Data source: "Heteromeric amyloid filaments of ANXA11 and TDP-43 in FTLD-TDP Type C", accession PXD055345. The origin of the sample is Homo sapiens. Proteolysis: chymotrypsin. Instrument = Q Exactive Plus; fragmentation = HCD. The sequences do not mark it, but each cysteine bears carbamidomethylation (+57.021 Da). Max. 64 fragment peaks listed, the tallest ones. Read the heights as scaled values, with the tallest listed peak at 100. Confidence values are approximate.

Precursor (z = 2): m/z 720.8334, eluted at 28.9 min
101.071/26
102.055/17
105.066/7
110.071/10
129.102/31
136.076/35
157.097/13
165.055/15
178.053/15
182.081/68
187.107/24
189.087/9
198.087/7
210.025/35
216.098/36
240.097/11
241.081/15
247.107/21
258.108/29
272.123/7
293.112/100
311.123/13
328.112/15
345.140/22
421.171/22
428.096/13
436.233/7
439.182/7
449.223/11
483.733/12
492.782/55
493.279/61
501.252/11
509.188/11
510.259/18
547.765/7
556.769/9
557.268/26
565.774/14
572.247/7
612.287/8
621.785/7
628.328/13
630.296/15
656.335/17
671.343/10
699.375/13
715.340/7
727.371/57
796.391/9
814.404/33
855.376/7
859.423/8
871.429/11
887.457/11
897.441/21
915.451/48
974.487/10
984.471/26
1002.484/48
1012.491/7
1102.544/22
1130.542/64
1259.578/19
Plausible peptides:
- VGDERVASTSQEY (99%)
Calculated mass: 1439.6529 Da
Error: -0.4 ppm
Bond coverage: 10 of 12
Precursor neutral mass: 1439.652 Da
Matched peaks:
293.112,y2-H2O
182.081,y1
1130.542,b11
727.371,b7
915.451,b9
1002.484,b10
216.098,int. SQ
136.076,imm Y
814.404,b8
129.102,a2
258.108,int. QE
557.268,b5
984.471,b10-H2O
101.071,imm Q
421.171,y3-H2O
1102.544,a11
345.140,int. SQE
897.441,b9-H2O
1259.578,b12
102.055,imm E
656.335,b6
630.296,b12 2+
565.774,b11 2+
157.097,b2
311.123,y2
699.375,a7
240.097,int. QE-H2O
887.457,a9
449.223,b9-H2O 2+
509.188,y4-NH3
974.487,a10
556.769,b11-H2O 2+
796.391,b8-H2O
189.087,int. ST
272.123,b3
198.087,int. SQ-H2O
621.785,b12-NH3 2+
439.182,y3